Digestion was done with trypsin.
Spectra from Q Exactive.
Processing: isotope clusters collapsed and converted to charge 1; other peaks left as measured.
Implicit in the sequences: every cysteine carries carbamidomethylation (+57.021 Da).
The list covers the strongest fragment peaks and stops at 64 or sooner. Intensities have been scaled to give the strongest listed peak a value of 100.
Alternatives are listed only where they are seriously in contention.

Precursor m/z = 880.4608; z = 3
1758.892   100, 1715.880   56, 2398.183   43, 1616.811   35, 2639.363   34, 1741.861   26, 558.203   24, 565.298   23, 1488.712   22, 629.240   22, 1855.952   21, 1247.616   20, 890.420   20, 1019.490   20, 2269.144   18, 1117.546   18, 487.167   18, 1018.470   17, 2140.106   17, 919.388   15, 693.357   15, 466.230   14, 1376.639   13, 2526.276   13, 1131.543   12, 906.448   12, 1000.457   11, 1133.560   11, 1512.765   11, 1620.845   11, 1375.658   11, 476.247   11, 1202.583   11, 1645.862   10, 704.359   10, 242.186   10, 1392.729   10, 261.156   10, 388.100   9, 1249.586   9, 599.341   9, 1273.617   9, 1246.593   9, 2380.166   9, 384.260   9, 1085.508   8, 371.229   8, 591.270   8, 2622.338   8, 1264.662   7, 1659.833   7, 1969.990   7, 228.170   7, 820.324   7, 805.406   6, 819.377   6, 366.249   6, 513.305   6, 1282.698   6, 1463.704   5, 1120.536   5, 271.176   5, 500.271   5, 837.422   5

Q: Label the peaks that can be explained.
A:
mz,ion
261.156,y2
805.406,y7
906.448,y8
1512.765,y13
1659.833,y14
1758.892,y15
1855.952,y16
1969.990,y17
2140.106,y19
2269.144,y20
2398.183,y21
2526.276,y22
242.186,b2
371.229,b3
500.271,b4
1264.662,b11
1392.729,b12
1620.845,b14
1133.560,b20(2+)
1117.546,y10-NH3
1741.861,y15-NH3
2380.166,y21-H2O
2639.363,p

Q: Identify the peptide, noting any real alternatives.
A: LKEEGLNPVFHQLDITSQESINK
Chance of being right: 99%

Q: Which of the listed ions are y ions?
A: y2, y7, y8, y13, y14, y15, y16, y17, y19, y20, y21 and y22.

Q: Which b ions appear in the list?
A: b2, b3, b4, b11, b12, b14 and b20.

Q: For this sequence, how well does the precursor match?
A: Against the calculated m/z of 880.4607, the error is +0.1 ppm.